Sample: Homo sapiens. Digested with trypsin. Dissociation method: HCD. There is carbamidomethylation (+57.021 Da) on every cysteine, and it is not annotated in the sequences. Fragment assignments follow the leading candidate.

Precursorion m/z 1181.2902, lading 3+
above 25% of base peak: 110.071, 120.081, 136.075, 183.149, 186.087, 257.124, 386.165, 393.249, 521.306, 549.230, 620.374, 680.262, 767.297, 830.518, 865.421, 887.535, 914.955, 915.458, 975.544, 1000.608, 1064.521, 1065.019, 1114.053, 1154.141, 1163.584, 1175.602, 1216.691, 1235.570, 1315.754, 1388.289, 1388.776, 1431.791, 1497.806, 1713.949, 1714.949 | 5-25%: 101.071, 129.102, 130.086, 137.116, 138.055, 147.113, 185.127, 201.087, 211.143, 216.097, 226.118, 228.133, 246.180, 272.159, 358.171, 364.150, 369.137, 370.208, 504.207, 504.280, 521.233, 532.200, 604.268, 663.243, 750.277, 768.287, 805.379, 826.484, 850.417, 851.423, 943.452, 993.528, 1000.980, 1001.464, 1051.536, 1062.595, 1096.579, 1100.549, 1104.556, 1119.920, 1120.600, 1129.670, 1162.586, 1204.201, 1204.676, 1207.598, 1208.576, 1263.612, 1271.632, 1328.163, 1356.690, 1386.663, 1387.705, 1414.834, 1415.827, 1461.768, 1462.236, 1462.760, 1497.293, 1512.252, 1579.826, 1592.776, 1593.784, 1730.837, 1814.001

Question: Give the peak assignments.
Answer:
m/z 147.113: y1
m/z 246.180: y2
m/z 393.249: y3
m/z 521.306: y4
m/z 620.374: y5
m/z 830.518: y7
m/z 887.535: y8
m/z 1000.608: y9
m/z 1129.670: y10
m/z 1216.691: y11
m/z 1315.754: y12
m/z 1414.834: y13
m/z 1713.949: y16
m/z 975.544: y18++
m/z 1154.141: y21++
m/z 1388.289: y26++
m/z 1431.791: y27++
m/z 1497.293: y28++
m/z 186.087: b2
m/z 257.124: b3
m/z 386.165: b4
m/z 549.230: b5
m/z 680.262: b6
m/z 767.297: b7
m/z 1235.570: b12
m/z 1592.776: b15
m/z 865.421: b16++
m/z 914.955: b17++
m/z 943.452: b18++
m/z 1064.521: b20++
m/z 1114.053: b21++
m/z 1163.584: b22++
m/z 1271.632: b24++
m/z 1328.163: b25++
m/z 1356.690: b26++
m/z 129.102: y1-H2O
m/z 130.086: y1-NH3
m/z 504.280: y4-NH3
m/z 369.137: b4-NH3
m/z 532.200: b5-NH3
m/z 663.243: b6-NH3
m/z 750.277: b7-NH3
m/z 358.171: a4
m/z 521.233: a5
m/z 1175.602: p-NH3+++
m/z 183.149: int. PI-CO
m/z 201.087: int. AE
m/z 211.143: int. PI
m/z 228.133: int. QV
m/z 364.150: int. AEY
m/z 370.208: int. PSGK
m/z 101.071: imm. Q
m/z 110.071: imm. H
m/z 120.081: imm. F
m/z 136.075: imm. Y
m/z 915.458: b17++ M+1
m/z 1065.019: b20++ M+1
m/z 1415.827: y13 M+1
m/z 1497.806: y28++ M+1
m/z 1593.784: b15 M+1
m/z 1714.949: y16 M+1

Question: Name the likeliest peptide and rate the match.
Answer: ANAEYMSPSGKVPFIHVGNQVVSELGPIVQFVK
Match probability: 0.99
Not ruled out: -

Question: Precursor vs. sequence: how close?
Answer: We calculate m/z 1181.2886, so the error is +1.4 ppm.

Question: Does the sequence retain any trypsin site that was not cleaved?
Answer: Missed after K11; count 1.